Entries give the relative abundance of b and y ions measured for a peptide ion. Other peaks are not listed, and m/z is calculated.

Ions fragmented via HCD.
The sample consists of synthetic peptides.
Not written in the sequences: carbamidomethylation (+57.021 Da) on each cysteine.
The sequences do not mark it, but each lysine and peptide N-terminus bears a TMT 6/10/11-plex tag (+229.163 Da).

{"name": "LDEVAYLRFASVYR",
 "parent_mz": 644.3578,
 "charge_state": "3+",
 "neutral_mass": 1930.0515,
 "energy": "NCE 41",
 "mzs": [175.119, 587.324, 757.429, 458.281, 686.392, 742.388, 595.320, 737.396, 747.911, 343.254, 920.493, 524.283, 672.875, 338.182, 878.977, 437.251, 704.395, 794.910, 797.446, 506.290, 623.341, 587.822, 668.877, 1033.577, 449.748],
 "intensities": [10000, 6001, 5801, 4299, 4199, 3501, 2800, 2000, 2000, 1700, 1500, 1300, 1300, 800, 700, 600, 600, 600, 600, 400, 400, 300, 300, 300, 200],
 "assignment": ["y1", "b3", "b5", "b2", "b4", "y6", "y5", "y12^2", "b11^2", "b1", "b6", "y4", "y11^2", "y2", "b13^2", "y3", "b10^2", "y13^2", "b12^2", "y8^2", "y10^2", "y9^2", "b9^2", "b7", "y7^2"]}

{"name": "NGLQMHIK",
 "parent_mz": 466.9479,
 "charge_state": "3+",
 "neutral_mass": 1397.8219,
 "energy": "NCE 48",
 "mzs": [401.235, 514.319, 376.276, 642.377, 489.360, 344.213, 773.418, 626.419, 313.713],
 "intensities": [10000, 6899, 6602, 4600, 4199, 2700, 600, 500, 400],
 "assignment": ["b2", "b3", "y1", "b4", "y2", "b1", "b5", "y3", "y3^2"]}

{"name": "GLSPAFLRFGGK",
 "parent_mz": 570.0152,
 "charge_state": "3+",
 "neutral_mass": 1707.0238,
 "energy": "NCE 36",
 "mzs": [655.398, 637.387, 490.319, 802.466, 487.308, 536.329, 611.369, 654.885, 400.276, 287.192, 433.297, 711.427, 915.550, 376.276, 319.197, 397.248, 453.790, 1221.731, 527.324, 609.863],
 "intensities": [10000, 9375, 7188, 5938, 4375, 4062, 2812, 2812, 2188, 1875, 1875, 1250, 1250, 938, 625, 625, 625, 625, 312, 312],
 "assignment": ["b5", "y4", "y3", "b6", "b3", "b8^2", "y9^2", "y10^2", "b2", "b1", "y2", "y11^2", "b7", "y1", "y4^2", "y5^2", "y6^2", "y9", "y7^2", "b9^2"]}

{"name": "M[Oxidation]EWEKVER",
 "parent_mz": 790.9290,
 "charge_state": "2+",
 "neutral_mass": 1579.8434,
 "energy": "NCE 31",
 "mzs": [175.119, 760.488, 1075.610, 1204.652, 1406.739, 703.873, 538.309, 821.370, 377.206, 506.248, 889.530, 304.162, 403.230, 602.830, 1178.628, 380.748, 639.352],
 "intensities": [10000, 5200, 4299, 3301, 3201, 3101, 2600, 1801, 1600, 1600, 1000, 900, 800, 800, 600, 300, 300],
 "assignment": ["y1", "y4", "y6", "y7", "b7", "b7^2", "y6^2", "b4", "b1", "b2", "y5", "y2", "y3", "y7^2", "b5", "y4^2", "b6^2"]}